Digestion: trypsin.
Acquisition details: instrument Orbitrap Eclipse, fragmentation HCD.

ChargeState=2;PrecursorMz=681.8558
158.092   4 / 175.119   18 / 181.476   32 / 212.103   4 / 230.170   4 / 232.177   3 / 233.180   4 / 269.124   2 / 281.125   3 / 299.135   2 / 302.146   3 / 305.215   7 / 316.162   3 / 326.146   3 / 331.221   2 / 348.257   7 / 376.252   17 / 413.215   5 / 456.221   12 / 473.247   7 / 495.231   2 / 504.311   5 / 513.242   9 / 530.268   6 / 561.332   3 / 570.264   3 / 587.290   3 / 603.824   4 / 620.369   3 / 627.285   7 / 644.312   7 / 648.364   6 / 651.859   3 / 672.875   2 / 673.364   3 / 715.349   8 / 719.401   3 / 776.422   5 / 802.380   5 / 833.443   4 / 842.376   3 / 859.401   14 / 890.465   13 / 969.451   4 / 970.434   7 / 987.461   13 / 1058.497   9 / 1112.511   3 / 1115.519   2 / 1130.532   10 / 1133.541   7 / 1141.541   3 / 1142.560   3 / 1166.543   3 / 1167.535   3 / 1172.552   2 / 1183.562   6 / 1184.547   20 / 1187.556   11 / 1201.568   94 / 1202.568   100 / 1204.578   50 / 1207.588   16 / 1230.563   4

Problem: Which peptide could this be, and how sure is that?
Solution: [TMTpro]-AQGSAGGGPGGSR
Assignment confidence: 0.99

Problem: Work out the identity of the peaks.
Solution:
175.119,y1 +R
473.247,y5
530.268,y6 +G
587.290,y7 +G
644.312,y8 +G
715.349,y9 +A
802.380,y10 +S
859.401,y11 +G
987.461,y12 +Q
376.252,b1 +[TMTpro]-A
504.311,b2 +Q
561.332,b3 +G
648.364,b4 +S
719.401,b5 +A
776.422,b6 +G
833.443,b7 +G
890.465,b8 +G
158.092,y1-NH3
302.146,y3-NH3
456.221,y5-NH3
513.242,y6-NH3
570.264,y7-NH3
627.285,y8-NH3
842.376,y11-NH3
969.451,y12-H2O
970.434,y12-NH3
348.257,a1
620.369,a4
212.103,int GGP
269.124,int GGGP
299.135,int PGGS
305.215,whole tag

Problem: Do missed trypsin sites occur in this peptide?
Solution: No missed cleavages.

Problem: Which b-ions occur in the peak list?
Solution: b1, b2, b3, b4, b5, b6, b7 and b8.

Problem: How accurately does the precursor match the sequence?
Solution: The deviation from the calculated m/z of 681.8559 is -0.1 ppm.

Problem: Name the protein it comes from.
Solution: Src homology 2 domain containing F (Shf, A2AQ87, Mus musculus), residues 27 to 39.